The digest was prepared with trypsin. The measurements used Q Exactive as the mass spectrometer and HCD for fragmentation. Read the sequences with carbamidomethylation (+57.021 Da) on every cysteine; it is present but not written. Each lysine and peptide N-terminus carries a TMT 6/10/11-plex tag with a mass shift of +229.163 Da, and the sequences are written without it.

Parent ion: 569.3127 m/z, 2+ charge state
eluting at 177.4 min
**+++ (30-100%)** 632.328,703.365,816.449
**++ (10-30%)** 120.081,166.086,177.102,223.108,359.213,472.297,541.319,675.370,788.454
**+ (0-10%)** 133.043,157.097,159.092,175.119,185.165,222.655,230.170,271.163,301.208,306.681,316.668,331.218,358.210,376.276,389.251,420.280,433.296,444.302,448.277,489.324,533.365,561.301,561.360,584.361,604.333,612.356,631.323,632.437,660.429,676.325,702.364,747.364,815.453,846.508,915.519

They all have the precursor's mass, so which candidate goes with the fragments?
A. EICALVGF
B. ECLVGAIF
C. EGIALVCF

Answer: A
The number of matched b and y ions is 8 for A, 3 for B and 2 for C.

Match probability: 99%
Peak labels:
Imm-F: 120.08
Imm-C(cam): 133.04
VG internal: 157.10
y1: 166.09
y2: 223.11
whole tag: 230.17
a1: 331.22
b1: 359.21
a2: 444.30
b2: 472.30
a3: 604.33
b3: 632.33
a4: 675.37
b4: 703.37
a5: 788.45
b5: 816.45
b6: 915.52